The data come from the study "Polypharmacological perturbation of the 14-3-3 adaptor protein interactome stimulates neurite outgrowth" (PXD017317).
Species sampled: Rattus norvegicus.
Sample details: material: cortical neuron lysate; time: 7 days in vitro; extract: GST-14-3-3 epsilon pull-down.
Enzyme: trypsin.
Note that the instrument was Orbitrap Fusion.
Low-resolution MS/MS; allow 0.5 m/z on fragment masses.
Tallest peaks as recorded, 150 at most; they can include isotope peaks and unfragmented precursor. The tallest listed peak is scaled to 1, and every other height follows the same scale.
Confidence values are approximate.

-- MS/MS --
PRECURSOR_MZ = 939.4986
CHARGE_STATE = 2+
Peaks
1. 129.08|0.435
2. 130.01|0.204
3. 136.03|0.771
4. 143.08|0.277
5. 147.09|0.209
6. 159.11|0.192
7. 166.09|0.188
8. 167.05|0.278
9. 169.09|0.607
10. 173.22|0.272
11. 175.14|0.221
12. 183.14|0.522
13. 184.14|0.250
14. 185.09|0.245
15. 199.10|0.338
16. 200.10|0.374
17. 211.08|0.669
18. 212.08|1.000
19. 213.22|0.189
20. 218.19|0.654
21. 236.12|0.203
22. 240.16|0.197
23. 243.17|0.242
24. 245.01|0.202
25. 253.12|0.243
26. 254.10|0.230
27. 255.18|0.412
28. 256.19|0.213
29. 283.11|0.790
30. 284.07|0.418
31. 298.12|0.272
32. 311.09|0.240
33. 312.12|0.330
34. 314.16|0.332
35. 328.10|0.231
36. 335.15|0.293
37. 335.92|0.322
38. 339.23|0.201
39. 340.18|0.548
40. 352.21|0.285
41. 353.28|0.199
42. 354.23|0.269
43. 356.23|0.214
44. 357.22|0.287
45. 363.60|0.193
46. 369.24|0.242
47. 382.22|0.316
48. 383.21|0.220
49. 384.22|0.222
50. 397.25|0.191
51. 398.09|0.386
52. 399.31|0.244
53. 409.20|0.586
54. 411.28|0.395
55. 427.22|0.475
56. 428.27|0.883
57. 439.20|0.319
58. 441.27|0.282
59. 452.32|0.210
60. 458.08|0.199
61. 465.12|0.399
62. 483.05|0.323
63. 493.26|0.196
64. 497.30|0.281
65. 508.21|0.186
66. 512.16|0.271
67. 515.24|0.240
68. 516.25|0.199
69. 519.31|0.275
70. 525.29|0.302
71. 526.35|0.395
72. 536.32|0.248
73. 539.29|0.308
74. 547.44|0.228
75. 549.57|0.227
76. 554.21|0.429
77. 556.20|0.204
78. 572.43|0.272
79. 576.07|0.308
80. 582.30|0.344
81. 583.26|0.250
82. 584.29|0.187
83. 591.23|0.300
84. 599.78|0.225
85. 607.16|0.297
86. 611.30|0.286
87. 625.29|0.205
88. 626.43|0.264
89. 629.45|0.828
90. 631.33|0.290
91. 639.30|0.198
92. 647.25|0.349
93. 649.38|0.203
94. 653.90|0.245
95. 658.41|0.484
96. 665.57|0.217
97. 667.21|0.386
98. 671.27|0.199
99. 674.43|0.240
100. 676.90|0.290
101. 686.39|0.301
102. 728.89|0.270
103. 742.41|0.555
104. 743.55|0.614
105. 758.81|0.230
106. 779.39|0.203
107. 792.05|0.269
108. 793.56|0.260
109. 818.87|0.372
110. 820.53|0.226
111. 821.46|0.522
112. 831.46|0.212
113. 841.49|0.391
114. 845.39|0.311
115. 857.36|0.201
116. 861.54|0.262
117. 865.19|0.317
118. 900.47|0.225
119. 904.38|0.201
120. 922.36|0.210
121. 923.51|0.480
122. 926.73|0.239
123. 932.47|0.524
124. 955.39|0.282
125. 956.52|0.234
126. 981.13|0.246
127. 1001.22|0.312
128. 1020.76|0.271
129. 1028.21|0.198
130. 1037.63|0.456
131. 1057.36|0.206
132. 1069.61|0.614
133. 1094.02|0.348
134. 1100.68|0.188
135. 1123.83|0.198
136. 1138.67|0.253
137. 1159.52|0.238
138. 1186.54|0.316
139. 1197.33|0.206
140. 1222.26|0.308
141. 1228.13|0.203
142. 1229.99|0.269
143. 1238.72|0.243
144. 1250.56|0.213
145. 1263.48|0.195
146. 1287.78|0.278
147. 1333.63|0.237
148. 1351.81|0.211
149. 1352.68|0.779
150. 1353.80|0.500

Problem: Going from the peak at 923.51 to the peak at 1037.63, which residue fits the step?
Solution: Peak-to-peak difference 114.12; matches asparagine (N), residue mass 114.04.

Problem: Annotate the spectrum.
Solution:
y1	147.09
y2	218.19
y4	428.27
y5	515.24
y6	572.43
y7	629.45
y8	742.41
y9	841.49
y10	955.39
y11	1069.61
y13	1352.68
b4	311.09
b5	382.22
b6	439.20
b7	526.35
b10	923.51
b11	1037.63
y1-18	129.08
y2-18	200.10
y5-18	497.30
b3-18	236.12
b7-18	508.21
a2	169.09
a5	354.23
imm(W)	159.11
y13 isotope	1353.80

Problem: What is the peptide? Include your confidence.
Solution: VPGGAGSPWNNVLGGSPLAK
Probability correct: 0.99

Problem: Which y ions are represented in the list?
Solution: y1, y2, y4, y5, y6, y7, y8, y9, y10, y11 and y13.